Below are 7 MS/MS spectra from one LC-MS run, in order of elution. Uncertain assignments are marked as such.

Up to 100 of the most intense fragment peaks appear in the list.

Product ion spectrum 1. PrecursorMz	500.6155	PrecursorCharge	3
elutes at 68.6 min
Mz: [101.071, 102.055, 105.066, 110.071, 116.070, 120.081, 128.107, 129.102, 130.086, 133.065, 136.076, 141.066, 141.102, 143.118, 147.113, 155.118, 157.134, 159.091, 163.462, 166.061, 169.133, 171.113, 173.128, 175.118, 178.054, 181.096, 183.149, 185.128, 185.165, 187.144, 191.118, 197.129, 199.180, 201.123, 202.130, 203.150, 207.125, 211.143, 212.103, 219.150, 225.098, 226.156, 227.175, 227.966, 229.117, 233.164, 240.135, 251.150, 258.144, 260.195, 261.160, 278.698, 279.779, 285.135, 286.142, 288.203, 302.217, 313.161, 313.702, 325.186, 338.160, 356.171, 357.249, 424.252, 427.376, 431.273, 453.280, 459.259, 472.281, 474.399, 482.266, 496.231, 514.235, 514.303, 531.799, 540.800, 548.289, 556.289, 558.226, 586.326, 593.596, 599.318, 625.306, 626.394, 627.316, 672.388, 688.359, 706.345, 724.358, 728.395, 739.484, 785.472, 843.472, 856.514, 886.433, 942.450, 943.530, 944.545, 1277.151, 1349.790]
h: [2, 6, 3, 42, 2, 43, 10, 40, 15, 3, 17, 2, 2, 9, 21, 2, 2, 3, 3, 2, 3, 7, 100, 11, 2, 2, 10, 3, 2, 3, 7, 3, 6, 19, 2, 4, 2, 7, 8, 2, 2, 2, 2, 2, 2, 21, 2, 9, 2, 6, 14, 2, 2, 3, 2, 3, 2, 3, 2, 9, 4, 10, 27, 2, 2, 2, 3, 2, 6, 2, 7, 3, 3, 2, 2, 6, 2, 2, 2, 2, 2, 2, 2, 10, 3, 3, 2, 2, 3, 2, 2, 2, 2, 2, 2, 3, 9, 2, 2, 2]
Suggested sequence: SIAFHSAISLDPIK via the M+1 peak
How sure: secure
Competing matches: none
Share of listed intensity explained: 58% | Precursor neutral mass: 1498.825 Da (M+1 peak) | Stretches of unproven order: S1-I2, A3-F4, S9-L10
Marked peaks:
- a2, 173.128
- immonium F, 120.081
- immonium H, 110.071
- y1-H2O, 129.102
- y3, 357.249
- y1, 147.113
- b2, 201.123
- y1-NH3, 130.086
- int AFH, 356.171
- int PI-CO, 183.149
- y9, 943.530
- int PI, 211.143
- y2, 260.195
- y10++, 540.800
- y4, 472.281
- y6, 672.388
- int IA, 185.128
- b6-H2O++, 313.161
- int FH, 285.135
- y7, 785.472
- y8, 856.514
- int HS, 225.098
- b6-H2O, 625.306
- int IA-CO, 157.134
- b5, 556.289
- y10-H2O++, 531.799
- int LD, 229.117

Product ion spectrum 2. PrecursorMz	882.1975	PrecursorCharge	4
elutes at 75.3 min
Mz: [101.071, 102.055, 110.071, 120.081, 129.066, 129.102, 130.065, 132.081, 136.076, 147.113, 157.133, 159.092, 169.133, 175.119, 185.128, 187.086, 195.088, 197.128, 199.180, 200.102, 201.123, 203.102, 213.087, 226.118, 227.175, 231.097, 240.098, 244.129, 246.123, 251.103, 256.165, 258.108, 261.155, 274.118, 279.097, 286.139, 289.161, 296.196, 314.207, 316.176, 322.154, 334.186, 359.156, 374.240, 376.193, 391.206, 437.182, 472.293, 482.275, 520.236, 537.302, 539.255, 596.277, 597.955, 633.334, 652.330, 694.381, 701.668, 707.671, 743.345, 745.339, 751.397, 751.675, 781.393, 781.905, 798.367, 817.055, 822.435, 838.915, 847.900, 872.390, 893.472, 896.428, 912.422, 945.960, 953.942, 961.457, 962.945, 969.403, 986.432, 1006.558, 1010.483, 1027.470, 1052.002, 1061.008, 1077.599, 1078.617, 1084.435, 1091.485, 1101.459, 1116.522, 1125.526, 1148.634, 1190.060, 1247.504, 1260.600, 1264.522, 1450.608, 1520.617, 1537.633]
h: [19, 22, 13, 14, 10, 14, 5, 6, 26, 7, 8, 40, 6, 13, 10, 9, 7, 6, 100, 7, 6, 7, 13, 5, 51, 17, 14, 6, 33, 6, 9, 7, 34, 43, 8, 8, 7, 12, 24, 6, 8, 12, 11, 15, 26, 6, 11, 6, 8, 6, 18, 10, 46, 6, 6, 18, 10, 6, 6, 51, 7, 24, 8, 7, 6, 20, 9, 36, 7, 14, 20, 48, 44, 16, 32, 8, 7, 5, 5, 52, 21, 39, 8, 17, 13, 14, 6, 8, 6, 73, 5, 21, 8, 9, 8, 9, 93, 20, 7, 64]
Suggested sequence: VPHGPILGYREPAC[+71.0371]DDVETEQAALAAVDYINK
How sure: probable
Competing matches: none
Precursor neutral mass: 3524.761 Da
Marked peaks:
- y8, 893.472
- b16++, 896.428
- b18++, 1010.483
- y7, 822.435
- y2, 261.155
- b17++, 945.960
- immonium Y, 136.076
- y6, 751.397
- immonium E, 102.055
- b20++, 1125.526
- y9, 1006.558
- immonium Q, 101.071
- y4, 537.302
- y5, 652.330
- b19-H2O++, 1052.002
- y3, 374.240
- y10, 1077.599
- y1-H2O, 129.102
- immonium H, 110.071
- b19++, 1061.008
- b3, 334.186
- int TEQ, 359.156
- b13++, 694.381
- b22+++, 817.055
- b23++, 1260.600
- int AAL, 256.165
- y11, 1148.634
- int AVD, 286.139
- b14++, 781.393
- b15++, 838.915
- y1, 147.113
- b4, 391.206
- b2, 197.128
- a2, 169.133
- y2-NH3, 244.129
- b19+++, 707.671
- b16+++, 597.955
- b3-H2O, 316.176
- b20-H2O++, 1116.522

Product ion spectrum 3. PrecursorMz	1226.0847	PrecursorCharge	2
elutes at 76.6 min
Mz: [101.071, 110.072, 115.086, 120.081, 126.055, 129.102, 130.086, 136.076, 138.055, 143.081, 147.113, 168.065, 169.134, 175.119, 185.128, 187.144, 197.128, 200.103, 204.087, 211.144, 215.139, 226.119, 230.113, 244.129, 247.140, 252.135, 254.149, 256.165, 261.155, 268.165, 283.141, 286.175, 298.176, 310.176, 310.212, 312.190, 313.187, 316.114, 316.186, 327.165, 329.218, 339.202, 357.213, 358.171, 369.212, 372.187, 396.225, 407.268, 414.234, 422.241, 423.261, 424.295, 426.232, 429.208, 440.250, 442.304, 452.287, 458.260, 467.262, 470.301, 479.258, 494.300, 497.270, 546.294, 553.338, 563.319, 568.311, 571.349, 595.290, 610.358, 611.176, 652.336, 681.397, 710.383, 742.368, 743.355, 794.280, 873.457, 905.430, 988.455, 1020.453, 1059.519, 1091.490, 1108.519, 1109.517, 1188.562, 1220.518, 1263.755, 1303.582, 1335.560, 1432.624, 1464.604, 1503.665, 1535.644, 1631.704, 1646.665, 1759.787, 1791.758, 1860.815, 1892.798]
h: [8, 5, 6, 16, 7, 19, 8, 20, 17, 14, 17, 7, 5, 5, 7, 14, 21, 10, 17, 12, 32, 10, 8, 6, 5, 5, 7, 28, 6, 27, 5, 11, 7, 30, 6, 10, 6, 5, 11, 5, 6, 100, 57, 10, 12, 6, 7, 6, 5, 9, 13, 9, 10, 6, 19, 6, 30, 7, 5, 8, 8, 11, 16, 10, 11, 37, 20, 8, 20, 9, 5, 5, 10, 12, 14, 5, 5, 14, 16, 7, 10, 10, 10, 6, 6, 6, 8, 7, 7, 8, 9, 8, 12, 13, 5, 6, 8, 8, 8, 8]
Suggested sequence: AALTITGAQANDEADYFC[+71.0371]TLYK via the M+1 peak
How sure: probable
Competing matches: none
Precursor neutral mass: 2450.155 Da (M+1 peak)
Marked peaks:
- b4-H2O, 339.202
- b4, 357.213
- b5-H2O, 452.287
- y2, 310.176
- b3, 256.165
- int ALT-H2O, 268.165
- immonium Y, 136.076
- y1-H2O, 129.102
- y1, 147.113
- immonium F, 120.081
- b2, 143.081
- y3, 423.261
- y12-NH3, 1535.644
- b6-H2O, 553.338
- int ALT, 286.175
- int TIT, 316.186
- b8-H2O, 681.397
- int TGAQ, 358.171
- b7-H2O, 610.358
- b6, 571.349
- int TGA, 230.113
- b5, 470.301
- immonium Q, 101.071
- y1-NH3, 130.086
- int TIT-H2O, 298.176
- a4, 329.218
- a5, 442.304
- a2, 115.086
- int DEA, 316.114

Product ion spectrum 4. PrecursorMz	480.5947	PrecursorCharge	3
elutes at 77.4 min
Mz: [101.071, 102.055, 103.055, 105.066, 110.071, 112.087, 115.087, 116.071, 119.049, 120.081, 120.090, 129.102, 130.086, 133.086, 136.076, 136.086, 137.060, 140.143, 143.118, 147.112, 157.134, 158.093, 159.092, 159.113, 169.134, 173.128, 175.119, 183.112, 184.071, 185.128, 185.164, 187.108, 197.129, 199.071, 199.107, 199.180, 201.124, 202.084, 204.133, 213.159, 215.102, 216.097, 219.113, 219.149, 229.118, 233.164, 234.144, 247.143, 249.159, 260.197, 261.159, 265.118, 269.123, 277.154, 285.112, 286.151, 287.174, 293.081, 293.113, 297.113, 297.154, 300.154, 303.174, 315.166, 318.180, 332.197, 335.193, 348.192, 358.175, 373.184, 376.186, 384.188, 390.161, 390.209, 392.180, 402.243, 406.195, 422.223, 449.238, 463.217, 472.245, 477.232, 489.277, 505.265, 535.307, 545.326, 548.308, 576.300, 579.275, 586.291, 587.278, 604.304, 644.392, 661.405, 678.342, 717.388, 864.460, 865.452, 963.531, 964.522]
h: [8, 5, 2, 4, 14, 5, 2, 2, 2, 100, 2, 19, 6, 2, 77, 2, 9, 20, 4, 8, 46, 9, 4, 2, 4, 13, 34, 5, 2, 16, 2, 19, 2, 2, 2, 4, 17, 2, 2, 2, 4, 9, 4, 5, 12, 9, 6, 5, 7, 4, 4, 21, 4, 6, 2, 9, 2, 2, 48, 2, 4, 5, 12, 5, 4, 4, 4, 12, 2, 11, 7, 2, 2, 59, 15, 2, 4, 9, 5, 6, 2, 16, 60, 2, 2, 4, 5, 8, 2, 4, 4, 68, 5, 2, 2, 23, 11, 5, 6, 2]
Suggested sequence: ALYEVFLDVSQR
How sure: probable
Competing matches: none
Mass error: +11.5 ppm | Share of listed intensity explained: 78% | Precursor neutral mass: 1438.762 Da | Stretches of unproven order: A1-L2
Marked peaks:
- immonium F, 120.081
- immonium Y, 136.076
- y5, 604.304
- y4, 489.277
- y3, 390.209
- int YE, 293.113
- a2, 157.134
- y1, 175.119
- y6, 717.388
- int YE-CO, 265.118
- int VS, 187.108
- int EV-CO, 201.124
- b4, 477.232
- b2, 185.128
- int YEV, 392.180
- int EV, 229.118
- b3, 348.192
- y2, 303.174
- y7, 864.460
- y3-NH3, 373.184
- int SQ, 216.097
- int FL-CO, 233.164
- y2-NH3, 286.151
- y1-NH3, 158.093
- immonium Q, 101.071
- b5, 576.300
- int EVF, 376.186
- int LY-CO, 249.159
- int LY, 277.154
- y8, 963.531
- int VSQ, 315.166
- a4, 449.238
- immonium R-NH3, 112.087
- a5, 548.308
- int VF-CO, 219.149
- int VF, 247.143
- immonium E, 102.055
- int LYE, 406.195
- y5-NH3, 587.278
- int FL, 261.159
- int DV, 215.102
- int VSQ-H2O, 297.154
- y5-H2O, 586.291
- int VS-CO, 159.113
- int LYEV, 505.265
- int EVF-H2O, 358.175

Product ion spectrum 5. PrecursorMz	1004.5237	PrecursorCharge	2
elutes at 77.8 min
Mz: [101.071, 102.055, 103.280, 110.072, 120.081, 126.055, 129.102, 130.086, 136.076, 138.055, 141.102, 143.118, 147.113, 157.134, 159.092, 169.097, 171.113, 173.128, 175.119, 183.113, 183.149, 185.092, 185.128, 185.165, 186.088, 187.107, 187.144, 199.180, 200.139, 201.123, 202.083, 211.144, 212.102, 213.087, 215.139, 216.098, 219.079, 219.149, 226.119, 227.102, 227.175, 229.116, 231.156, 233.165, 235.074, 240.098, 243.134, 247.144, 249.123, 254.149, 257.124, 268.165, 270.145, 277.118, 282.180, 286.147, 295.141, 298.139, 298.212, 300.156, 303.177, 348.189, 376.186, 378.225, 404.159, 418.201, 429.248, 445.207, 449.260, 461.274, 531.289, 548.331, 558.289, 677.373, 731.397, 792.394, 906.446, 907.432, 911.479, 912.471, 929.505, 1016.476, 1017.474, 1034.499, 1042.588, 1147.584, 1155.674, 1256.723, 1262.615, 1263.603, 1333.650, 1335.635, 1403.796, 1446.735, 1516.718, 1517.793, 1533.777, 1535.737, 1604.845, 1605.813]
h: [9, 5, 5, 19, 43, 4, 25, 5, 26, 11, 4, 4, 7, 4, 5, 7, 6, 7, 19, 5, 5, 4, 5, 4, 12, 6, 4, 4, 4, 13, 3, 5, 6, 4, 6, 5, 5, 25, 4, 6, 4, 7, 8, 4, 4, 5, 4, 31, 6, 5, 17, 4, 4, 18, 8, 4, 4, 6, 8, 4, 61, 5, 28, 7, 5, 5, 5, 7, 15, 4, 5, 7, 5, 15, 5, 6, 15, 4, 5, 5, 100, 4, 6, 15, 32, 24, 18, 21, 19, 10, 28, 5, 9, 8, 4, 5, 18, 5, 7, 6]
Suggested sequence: ANAM[Oxidation]SNFTLLPTSLLDQR
How sure: probable
Competing matches: none
Mass error: +11.6 ppm | Share of listed intensity explained: 35% | Precursor neutral mass: 2007.033 Da | Stretches of unproven order: A1-N2, S5-N6, P11-T12, S13-L14
Marked peaks:
- y8, 929.505
- y2, 303.177
- immonium F, 120.081
- y9, 1042.588
- y11, 1256.723
- y1, 175.119
- y10, 1155.674
- b3, 257.124
- b2, 186.088
- y12, 1403.796
- immonium Q, 101.071
- y8-NH3, 912.471
- y6, 731.397
- b4, 404.159
- y4, 531.289
- b3-NH3, 240.098
- y3, 418.201
- y2-NH3, 286.147

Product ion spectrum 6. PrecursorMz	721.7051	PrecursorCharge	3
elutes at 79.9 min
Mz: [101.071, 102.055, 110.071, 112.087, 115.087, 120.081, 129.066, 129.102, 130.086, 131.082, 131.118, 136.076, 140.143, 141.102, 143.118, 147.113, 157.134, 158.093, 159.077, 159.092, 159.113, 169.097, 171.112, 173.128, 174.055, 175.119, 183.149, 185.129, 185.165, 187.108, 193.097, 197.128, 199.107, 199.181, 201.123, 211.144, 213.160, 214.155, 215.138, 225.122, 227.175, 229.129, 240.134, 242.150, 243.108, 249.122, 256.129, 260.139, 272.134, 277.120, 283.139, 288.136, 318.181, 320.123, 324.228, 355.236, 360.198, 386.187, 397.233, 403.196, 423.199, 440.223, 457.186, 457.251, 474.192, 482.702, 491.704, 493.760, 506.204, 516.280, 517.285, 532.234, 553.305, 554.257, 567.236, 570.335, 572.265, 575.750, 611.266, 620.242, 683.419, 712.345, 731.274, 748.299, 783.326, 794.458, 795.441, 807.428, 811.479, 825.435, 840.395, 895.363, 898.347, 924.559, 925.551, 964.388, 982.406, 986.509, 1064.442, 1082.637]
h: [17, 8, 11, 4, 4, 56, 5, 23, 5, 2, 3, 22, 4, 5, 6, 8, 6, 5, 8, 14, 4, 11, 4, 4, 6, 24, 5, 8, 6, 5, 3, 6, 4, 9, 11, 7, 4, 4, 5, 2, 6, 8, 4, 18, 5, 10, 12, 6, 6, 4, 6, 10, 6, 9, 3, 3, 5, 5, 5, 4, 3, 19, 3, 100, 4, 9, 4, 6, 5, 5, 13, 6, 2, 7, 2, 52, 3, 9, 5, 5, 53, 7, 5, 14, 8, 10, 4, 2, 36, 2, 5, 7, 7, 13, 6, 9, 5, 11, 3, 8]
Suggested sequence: TW[Dioxidation]WNQFSVSALQLLPANR
How sure: uncertain
Competing matches: TWW[Dioxidation]NQFSVSALQLLPANR, outside chance
These differ only in where the modification sits.
Precursor neutral mass: 2162.093 Da
Marked peaks, assuming the first:
- y4, 457.251
- immonium F, 120.081
- y6, 683.419
- y5, 570.335
- y7, 811.479
- y1, 175.119
- y4-NH3, 440.223
- int LQ, 242.150
- immonium Q, 101.071
- immonium W, 159.092
- b5, 748.299
- y8, 924.559
- int PA, 169.097
- y7-NH3, 794.458
- b7-H2O, 964.388
- int LL-CO, 199.181
- b2, 320.123
- y10, 1082.637
- int SA, 159.077
- int AL, 185.129
- y4++, 229.129
- int LP, 211.144
- b6, 895.363
- int LL, 227.175
- int PAN, 283.139
- y2-NH3, 272.134
- int AL-CO, 157.134
- b5-NH3, 731.274
- int LP-CO, 183.149
- y3, 360.198
- int PA-CO, 141.102
- b3, 506.204
- b4, 620.242
- int SV, 187.108
- int NQ, 243.108
- y1-NH3, 158.093
- b7, 982.406
- int LQ-CO, 214.155
- int SV-CO, 159.113
- immonium R-NH3, 112.087
- int LQL, 355.236
- b8-NH3, 1064.442
- int LLP, 324.228
- int SA-CO, 131.082
- y5-NH3, 553.305

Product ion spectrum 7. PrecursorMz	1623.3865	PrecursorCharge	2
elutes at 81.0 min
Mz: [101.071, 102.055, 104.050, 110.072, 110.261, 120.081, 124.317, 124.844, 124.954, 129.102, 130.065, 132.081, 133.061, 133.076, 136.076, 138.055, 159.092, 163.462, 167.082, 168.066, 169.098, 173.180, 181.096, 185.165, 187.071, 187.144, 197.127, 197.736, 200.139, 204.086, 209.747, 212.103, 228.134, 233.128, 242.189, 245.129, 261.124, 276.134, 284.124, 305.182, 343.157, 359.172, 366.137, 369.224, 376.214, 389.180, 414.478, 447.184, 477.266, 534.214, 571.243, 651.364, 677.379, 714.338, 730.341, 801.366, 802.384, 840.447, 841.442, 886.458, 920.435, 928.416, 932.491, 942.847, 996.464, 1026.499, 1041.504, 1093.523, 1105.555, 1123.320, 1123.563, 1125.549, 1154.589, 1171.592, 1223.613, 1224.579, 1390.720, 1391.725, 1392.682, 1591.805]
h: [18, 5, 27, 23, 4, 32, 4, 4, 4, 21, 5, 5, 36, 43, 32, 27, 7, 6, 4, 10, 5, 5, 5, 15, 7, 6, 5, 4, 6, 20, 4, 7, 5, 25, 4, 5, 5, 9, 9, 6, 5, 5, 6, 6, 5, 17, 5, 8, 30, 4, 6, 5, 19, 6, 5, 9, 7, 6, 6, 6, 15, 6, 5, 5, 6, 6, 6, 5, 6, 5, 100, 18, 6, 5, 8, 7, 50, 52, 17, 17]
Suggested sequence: FQVNNDNLLLLQQISLPAVPGEYSITATGK via the M+2 peak
How sure: favoured
Competing matches: none
Precursor neutral mass: 3244.758 Da (M+2 peak)
Marked peaks:
- y11, 1123.563
- y14 isotope, 1391.725
- y14, 1390.720
- immonium F, 120.081
- immonium Y, 136.076
- y5, 477.266
- y1-H2O, 129.102
- y7, 677.379
- immonium Q, 101.071
- b2, 276.134
- int PGE, 284.124
- int PGEY, 447.184
- b10-NH3, 1154.589
- b9-NH3, 1041.504
- y3, 305.182
- y11-H2O, 1105.555
- b8-NH3, 928.416
- y8, 840.447
- y10, 1026.499
- b10, 1171.592
- immonium E, 102.055
- y4, 376.214

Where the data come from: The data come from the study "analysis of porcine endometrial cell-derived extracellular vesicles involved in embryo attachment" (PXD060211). The sample is from Sus scrofa domesticus. Sample conditions: strain: primary endometrial cells; material: extracellular vesicles from cell culture medium; medium: DMEM without fetal bovine serum. Enzyme: trypsin. Measured on Q Exactive.